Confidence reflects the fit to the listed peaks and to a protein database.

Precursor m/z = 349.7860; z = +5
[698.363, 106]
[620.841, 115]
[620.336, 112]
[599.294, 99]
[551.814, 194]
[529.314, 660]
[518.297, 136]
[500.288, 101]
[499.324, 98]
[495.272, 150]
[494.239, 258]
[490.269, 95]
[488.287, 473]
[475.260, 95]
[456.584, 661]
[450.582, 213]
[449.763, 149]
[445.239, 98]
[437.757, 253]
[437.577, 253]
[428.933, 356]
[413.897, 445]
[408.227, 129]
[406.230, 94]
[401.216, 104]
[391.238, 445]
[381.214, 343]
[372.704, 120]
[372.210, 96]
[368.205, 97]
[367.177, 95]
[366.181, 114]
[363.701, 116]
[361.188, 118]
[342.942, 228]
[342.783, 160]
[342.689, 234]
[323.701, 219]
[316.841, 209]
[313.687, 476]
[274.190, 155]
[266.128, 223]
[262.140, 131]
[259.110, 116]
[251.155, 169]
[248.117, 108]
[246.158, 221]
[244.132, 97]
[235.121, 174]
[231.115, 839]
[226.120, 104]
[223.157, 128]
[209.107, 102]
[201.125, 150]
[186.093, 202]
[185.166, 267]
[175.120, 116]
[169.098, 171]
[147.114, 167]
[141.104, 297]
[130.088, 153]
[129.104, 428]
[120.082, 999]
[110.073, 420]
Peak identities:
mz,ion
147.114,y1
262.140,y2
518.297,y4
323.701,y5^2+
381.214,y6^2+
437.757,y7^2+
495.272,y8^2+
551.814,y9^2+
620.336,y10^2+
413.897,y10^3+
437.577,y11^3+
456.584,y12^3+
490.269,y13^3+
129.104,y1-H2O
130.088,y1-NH3
244.132,y2-H2O
500.288,y4-H2O
372.210,y6-H2O^2+
372.704,y6-NH3^2+
259.110,b2-H2O
266.128,internal-GAH
366.181,internal-HID
367.177,internal-TGAH
110.073,imm(H)
120.082,imm(F)
620.841,y10^2+ isotope
ID: EFTGAHIDIDKQKDK, very strong
PTMs: none
Formula: C76H121N21O26
Explained intensity: 43%
Cleavages seen: 12 of 14
Protein: Ankyrin repeat domain-containing protein 17 (ANKRD17, O75179)
Position in protein: 1753-1767
Precursor neutral mass: 1743.894 Da

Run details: Sample organism: Homo sapiens. enzyme=trypsin. Acquired with HCD fragmentation.